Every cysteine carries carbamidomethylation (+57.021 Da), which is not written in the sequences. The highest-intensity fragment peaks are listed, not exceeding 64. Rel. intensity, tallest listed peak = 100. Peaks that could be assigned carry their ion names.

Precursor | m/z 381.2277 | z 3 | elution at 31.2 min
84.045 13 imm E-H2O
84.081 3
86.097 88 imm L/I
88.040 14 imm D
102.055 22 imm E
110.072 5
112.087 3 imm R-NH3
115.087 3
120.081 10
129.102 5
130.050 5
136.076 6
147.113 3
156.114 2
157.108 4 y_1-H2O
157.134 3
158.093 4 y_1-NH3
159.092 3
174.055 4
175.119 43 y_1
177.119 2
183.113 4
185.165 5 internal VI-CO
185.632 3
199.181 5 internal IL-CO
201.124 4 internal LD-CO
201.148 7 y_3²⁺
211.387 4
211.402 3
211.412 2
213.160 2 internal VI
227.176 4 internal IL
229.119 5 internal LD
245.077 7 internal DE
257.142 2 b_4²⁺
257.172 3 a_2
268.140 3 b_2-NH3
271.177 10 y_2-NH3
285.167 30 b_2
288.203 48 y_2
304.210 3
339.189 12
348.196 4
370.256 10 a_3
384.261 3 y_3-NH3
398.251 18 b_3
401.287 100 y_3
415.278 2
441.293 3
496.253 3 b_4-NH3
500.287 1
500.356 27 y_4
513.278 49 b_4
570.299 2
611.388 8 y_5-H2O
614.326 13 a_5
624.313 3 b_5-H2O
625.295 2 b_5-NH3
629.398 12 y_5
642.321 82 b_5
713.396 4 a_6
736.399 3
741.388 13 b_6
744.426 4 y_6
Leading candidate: RQLDEVILR
Confidence: 99%
Not ruled out: none in contention
Modified residues: none | Chemical formula: C49H88N16O15 | Calculated mass: 1140.6615 Da | Backbone bonds with an ion: 7 of 8 | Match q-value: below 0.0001 | Protein: Glutamate synthase [NADPH] large chain (gltB1, Q0K672) | Protein positions: 1532-1540 | Taxon: Cupriavidus necator | Order taken from the database: R1-Q2

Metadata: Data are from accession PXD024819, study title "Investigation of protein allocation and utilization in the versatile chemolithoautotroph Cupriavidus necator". Sample organism: Cupriavidus necator H16. Recorded for this sample: strain: H16 (DSM 428); genome: GCA_000009285.2; material: whole cells; setting: chemostat steady state; medium: minimal medium, ammonium limitation (fructose carbon source); dilution rate: 0.20 per hour. The proteins were cleaved with trypsin. Instrument: Q Exactive HF (fragmentation by HCD).